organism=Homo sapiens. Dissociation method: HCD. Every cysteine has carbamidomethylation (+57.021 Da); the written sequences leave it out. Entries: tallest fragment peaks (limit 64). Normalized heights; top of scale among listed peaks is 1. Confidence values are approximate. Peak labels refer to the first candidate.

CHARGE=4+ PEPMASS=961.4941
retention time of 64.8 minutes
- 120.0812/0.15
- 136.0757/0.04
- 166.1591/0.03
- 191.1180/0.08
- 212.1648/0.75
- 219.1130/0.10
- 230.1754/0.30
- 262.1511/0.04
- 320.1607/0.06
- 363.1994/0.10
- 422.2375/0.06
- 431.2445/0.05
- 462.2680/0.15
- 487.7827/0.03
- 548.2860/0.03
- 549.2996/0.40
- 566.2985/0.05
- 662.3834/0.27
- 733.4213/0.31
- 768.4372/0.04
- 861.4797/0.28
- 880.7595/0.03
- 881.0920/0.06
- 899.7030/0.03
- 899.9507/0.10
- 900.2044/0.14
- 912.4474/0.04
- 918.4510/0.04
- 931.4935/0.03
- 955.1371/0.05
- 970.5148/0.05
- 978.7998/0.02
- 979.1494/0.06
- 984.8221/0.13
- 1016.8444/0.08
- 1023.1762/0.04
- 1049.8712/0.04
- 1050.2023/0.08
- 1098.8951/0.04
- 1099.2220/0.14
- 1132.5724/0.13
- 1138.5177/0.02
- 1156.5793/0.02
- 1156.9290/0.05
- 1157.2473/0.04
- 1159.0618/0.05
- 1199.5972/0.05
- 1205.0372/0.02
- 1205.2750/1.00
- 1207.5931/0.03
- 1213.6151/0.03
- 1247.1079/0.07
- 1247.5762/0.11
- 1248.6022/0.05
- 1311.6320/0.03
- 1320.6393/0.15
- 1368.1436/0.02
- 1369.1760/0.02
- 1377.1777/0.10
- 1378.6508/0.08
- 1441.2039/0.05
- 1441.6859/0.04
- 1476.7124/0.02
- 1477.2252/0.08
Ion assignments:
262.1511 → y2
363.1994 → y3
462.2680 → y4
662.3834 → y6
733.4213 → y7
861.4797 → y8
431.2445 → y8++
487.7827 → y9++
970.5148 → y17++
1213.6151 → y21++
1016.8444 → y26+++
1049.8712 → y27+++
1132.5724 → y29+++
1205.2750 → y31+++
549.2996 → b5
1098.8951 → b28+++
422.2375 → y8-H2O++
191.1180 → internal FA-CO
219.1130 → internal FA
320.1607 → internal FAT
120.0812 → F immonium
1050.2023 → y27+++ M+1
1099.2220 → b28+++ M+1
ID: TKFATFVFNVFDENKDGRIEFSEFIQALSVTSR
Confidence in the match: 90%
Next best: none
Modified residues: none
Mass error: +4.1 ppm
Matched intensity: 54%
Bonds covered: 15 of 32
Neutral mass: 3841.947 Da
Order not shown by the fragments: T1-K2, F3-A4, F8-D12, E13-D16, G17-F24, S32-R33